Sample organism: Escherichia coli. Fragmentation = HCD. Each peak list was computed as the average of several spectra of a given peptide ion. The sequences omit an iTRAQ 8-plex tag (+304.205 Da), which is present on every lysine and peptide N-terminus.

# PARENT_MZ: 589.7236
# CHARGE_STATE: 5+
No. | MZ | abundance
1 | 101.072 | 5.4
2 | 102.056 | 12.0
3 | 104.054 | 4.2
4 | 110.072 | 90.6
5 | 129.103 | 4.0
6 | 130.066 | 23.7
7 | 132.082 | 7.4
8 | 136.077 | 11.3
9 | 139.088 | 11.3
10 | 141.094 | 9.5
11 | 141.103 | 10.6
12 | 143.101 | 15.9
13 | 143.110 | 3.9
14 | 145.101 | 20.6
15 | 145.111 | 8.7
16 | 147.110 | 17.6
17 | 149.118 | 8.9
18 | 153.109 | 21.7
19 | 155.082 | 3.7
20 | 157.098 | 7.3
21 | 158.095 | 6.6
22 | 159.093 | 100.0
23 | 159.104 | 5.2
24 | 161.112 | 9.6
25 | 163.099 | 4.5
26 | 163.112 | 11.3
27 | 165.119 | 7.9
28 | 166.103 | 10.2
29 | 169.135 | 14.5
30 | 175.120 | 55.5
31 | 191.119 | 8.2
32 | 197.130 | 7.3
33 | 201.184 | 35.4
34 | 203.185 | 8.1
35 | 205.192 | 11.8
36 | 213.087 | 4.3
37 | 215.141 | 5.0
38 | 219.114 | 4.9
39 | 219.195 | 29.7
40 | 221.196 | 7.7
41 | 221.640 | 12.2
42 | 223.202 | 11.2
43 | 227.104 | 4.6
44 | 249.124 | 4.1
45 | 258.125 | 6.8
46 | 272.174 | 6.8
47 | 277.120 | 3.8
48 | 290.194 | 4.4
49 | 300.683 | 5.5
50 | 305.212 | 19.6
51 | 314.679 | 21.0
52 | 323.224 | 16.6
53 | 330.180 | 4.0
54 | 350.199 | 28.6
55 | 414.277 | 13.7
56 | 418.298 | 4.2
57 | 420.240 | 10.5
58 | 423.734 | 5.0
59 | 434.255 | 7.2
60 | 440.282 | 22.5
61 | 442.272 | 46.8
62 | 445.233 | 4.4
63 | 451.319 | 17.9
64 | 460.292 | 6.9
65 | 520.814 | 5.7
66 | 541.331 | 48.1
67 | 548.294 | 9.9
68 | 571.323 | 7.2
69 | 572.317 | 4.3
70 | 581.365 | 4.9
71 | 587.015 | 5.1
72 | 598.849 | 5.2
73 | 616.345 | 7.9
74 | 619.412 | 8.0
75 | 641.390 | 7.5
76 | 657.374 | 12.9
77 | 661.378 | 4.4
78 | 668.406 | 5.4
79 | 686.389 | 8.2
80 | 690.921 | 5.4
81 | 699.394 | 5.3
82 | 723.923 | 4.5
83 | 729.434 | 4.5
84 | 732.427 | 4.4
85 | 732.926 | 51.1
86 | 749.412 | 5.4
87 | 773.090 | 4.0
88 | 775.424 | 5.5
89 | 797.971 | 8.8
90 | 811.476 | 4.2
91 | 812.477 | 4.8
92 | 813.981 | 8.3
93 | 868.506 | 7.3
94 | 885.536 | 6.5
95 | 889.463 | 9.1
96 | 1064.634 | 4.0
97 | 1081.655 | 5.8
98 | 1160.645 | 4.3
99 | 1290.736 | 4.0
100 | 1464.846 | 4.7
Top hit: HWAFEPDKEDPVSSLGIRPR (99%)
PTMs: only the fixed ones
Bonds covered: 10 of 19
From protein: Regulator of sigma-E protease RseP (rseP, P0AEH1)
Residues: 199-218
Taxon: Escherichia coli
Order not shown by the fragments: P6-E9, P11-V12, S13-R18
Peak annotations:
102.06	immonium E
110.07	immonium H
158.10	y_1-17
159.09	immonium W
169.14	int. PV-28
175.12	y_1
191.12	int. AF-28
197.13	int. PV
213.09	int. PD
219.11	int. AF
221.64	b_1^2
227.10	int. EP
249.12	int. FE-28
258.13	int. WA
272.17	y_2
277.12	int. FE
305.21	cleaved tag
314.68	b_2^2
350.20	b_3^2
414.28	a_1
423.73	b_4^2
442.27	b_1
541.33	y_10^2
598.85	y_11^2
657.37	y_15^3
699.39	b_3
749.41	y_17^3
773.09	y_18^3
868.51	y_8-17
885.54	y_8
889.46	int. PDKED
1064.63	y_10-17
1081.66	y_10